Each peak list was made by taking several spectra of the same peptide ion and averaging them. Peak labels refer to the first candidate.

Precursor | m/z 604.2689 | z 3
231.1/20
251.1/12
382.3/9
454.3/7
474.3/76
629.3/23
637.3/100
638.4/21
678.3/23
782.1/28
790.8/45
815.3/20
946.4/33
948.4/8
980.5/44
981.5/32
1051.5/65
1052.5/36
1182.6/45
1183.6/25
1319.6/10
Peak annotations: 474.3 y4, 637.3 y5, 980.5 y8, 1051.5 y9, 1182.6 y10, 1319.6 y11, 790.8 y13^2, 231.1 b2, 629.3 b5, 946.4 b8, 782.1 y13-18^2, 638.4 y5 isotope, 981.5 y8 isotope, 1052.5 y9 isotope, 1183.6 y10 isotope
Candidates:
1) MVC(+57.02)THMADLDYGELR | 0.99
Mods: carbamidomethylation on C3 | Chemical formula: C75H119N21O25S3 | Explained intensity: 89% | Protein match: Probable ATP-binding protein YbiT (ybiT, P0A9U3) | Organism: Escherichia coli

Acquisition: Material from Escherichia coli was analysed. Spectra were acquired by HCD fragmentation. MS2 resolution: low (0.5 m/z tolerance).